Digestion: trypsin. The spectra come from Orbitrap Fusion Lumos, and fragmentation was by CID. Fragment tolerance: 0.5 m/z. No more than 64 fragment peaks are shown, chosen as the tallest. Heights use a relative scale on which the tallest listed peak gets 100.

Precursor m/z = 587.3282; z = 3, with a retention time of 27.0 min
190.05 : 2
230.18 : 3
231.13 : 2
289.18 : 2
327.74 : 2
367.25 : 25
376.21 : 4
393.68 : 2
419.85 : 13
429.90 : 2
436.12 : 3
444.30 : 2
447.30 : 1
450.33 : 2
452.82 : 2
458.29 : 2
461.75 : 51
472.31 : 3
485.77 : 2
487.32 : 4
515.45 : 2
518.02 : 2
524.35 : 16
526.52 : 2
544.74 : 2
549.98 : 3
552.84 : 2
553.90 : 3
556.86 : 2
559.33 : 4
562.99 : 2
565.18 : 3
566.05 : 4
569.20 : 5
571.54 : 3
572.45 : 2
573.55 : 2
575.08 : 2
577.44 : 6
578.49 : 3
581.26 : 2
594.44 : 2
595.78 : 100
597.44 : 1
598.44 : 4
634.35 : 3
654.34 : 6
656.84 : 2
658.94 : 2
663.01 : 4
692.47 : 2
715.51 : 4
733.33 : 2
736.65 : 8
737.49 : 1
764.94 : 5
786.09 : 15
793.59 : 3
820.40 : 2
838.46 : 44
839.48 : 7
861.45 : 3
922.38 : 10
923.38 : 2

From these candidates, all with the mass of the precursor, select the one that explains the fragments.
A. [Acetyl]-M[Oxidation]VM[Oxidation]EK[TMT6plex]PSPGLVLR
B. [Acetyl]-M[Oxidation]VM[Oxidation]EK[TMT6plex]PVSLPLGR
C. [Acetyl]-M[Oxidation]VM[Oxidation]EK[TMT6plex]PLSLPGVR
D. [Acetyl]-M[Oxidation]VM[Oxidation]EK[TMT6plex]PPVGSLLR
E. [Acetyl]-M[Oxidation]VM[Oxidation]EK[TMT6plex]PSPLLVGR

[Acetyl]-M[Oxidation]VM[Oxidation]EK[TMT6plex]PSPLLVGR, choice E. Looking at matched b and y ions, we get 16 for A, 15 for B, 14 for C, 13 for D and 20 for E.

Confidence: 0.99
Marked peaks: 461.75 = b5^2+, 838.46 = y8, 524.35 = y12^3+, 786.09 = y12^2+, 419.85 = y8^2+, 922.38 = b5, 736.65 = y11^2+, 839.48 = y8 M+1, 654.34 = y6, 764.94 = b11^2+, 663.01 = y10^2+, 598.44 = y9^2+, 715.51 = b10^2+, 793.59 = b12^2+, 565.18 = b4, 436.12 = b3, 553.90 = b7^2+, 289.18 = b2, 923.38 = b5 M+1